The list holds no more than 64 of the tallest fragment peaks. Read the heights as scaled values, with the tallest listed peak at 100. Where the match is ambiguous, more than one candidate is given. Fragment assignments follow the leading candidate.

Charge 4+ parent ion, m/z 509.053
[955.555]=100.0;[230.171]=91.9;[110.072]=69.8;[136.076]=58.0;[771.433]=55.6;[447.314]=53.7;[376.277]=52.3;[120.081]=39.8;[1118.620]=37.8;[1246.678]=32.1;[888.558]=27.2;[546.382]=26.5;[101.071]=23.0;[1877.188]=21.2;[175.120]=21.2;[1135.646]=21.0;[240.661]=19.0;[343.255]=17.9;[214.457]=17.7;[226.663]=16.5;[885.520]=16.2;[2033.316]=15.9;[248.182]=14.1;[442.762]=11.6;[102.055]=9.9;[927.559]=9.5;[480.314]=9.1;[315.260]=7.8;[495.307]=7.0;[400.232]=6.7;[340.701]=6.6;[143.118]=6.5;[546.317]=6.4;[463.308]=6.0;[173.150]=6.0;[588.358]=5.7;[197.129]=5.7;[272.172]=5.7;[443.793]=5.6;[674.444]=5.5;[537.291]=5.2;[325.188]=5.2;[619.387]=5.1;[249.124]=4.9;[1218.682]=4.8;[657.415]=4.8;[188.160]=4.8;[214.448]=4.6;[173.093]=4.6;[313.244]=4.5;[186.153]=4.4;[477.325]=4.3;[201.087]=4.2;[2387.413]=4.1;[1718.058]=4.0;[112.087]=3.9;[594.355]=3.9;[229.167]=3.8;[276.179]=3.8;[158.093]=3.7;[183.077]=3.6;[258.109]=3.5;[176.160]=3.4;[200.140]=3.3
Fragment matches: imm. Q 101.071, imm. R-NH3 112.087, imm. Y 136.076, whole tag 230.171, y1 376.277, b6++ 442.762, y2 447.314, y3 546.382, y4-NH3 657.415, y4 674.444, b5 771.433, a7 927.559, b7 955.555, b8 1118.620, a9 1218.682, b9 1246.678
Putative peptide: [TMT6plex]-RAQADLAYQLQVAK[TMT6plex] (0.99)
Calculated mass: 2032.1835 Da
Matched intensity: 53%
Cleavages seen: 9 of 13
Protein: Flotillin-1 (FLOT1, O75955)
Residues: 231-244
Species: Homo sapiens
Observed mass: 2032.183 Da
Residues the ladder does not order: R1-D5

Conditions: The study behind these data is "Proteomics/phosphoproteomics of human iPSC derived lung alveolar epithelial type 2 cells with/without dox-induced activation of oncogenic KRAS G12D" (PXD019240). The analysed material came from Homo sapiens. Experimental condition: strain: iPSC line with NKX2-1 GFP and SFTPC tdTomato reporters; material: iPSC-derived alveolar epithelial type 2 cells; genotype: doxycycline-inducible KRAS G12D in AAVS1; extract: whole proteome; tmt mix: doxycycline vs vehicle. Peptides were generated by digestion with trypsin. Data were collected on Q Exactive HF-X. Where isotope peaks gave a fragment's charge, it was converted to its singly charged m/z.